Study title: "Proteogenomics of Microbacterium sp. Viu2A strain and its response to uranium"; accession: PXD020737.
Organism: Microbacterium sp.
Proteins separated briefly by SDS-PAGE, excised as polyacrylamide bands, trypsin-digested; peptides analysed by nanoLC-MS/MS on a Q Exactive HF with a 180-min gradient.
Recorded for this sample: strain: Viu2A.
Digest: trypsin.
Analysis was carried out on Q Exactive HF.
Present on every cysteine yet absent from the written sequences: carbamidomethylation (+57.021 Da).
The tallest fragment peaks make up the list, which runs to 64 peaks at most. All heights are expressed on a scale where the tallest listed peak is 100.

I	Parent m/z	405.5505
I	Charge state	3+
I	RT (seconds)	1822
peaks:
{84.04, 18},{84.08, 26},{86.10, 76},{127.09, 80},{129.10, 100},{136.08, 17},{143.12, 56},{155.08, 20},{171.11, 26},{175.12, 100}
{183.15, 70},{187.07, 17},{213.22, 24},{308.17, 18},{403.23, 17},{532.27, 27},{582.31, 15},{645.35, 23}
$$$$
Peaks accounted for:
175.12	y1 +R
403.23	y3 +LD
532.27	y4 +E
645.35	y5 +I
155.08	b2 +GP
127.09	a2
187.07	int(GE)
84.04	E-H2O immonium
84.08	K-NH3 immonium
86.10	L/I immonium
Likeliest peptide: GPGETKIELDR
Probability correct: 99%
Next best: n/a
Formula: C51H87N15O19 | Monoisotopic mass: 1213.6303 Da | Precursor mass error: -0.5 ppm | Intensity explained: 55% | Backbone bonds with an ion: 5 of 10 | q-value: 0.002 | Precursor neutral mass: 1213.630 Da | Stretches of unproven order: G1-P2, G3-K6, L9-D10